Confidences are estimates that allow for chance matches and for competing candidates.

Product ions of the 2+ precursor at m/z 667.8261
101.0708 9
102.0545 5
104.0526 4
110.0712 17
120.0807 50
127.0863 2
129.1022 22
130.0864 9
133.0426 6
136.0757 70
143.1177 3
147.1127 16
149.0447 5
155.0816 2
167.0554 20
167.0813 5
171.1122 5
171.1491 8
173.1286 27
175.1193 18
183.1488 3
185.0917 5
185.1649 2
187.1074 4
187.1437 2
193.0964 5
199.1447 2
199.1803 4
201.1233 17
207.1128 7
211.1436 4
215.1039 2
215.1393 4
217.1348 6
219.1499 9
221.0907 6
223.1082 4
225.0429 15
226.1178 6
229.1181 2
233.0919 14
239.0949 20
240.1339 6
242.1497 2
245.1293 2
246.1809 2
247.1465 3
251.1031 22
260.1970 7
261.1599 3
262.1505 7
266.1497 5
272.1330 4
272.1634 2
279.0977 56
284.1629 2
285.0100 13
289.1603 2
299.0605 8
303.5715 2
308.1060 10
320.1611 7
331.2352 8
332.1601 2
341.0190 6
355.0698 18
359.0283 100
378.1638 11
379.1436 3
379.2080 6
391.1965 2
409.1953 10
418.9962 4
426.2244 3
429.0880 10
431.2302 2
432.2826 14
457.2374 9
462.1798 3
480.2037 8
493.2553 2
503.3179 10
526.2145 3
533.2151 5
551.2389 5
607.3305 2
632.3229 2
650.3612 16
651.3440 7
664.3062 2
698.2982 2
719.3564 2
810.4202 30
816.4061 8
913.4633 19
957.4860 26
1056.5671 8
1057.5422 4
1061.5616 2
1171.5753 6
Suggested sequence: YDVFC(+57.02)FATALK
Match confidence: confident, 99%
Modifications: carbamidomethylation on C5
Formula: C63H91N13O17S
Precursor error: -0.0 ppm
Share of listed intensity explained: 39%
Cleavages seen: 9 of 10
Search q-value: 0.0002
Species: Homo sapiens
Neutral mass: 1333.638 Da
Order taken from the database: C5-F6
Peak labels: Y immonium at 136.0757 | b2 at 279.0977 | F immonium at 120.0807 | y7 at 810.4202 | y8 at 957.4860 | a2 at 251.1031 | y1-18 at 129.1022 | y1 at 147.1127 | y4 at 432.2826 | b3 at 378.1638 | y5 at 503.3179 | y1-17 at 130.0864 | y3 at 331.2352 | y9 at 1056.5671 | y2 at 260.1970 | internal-FAT at 320.1611 | C(cam) immonium at 133.0426 | y10 at 1171.5753 | internal-FC(+57.02)FA at 526.2145 | internal-C(+57.02)FA at 379.1436 | internal-FATA at 391.1965

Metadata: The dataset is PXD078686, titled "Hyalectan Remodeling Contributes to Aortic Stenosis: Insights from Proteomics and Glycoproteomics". The specimen is from Homo sapiens. Recorded for this sample: material: aortic valve leaflet; extract: 4 M guanidine hydrochloride extract (core matrisome), deglycosylated. Protease for the digest: trypsin. Run on Q Exactive HF, fragmented with HCD.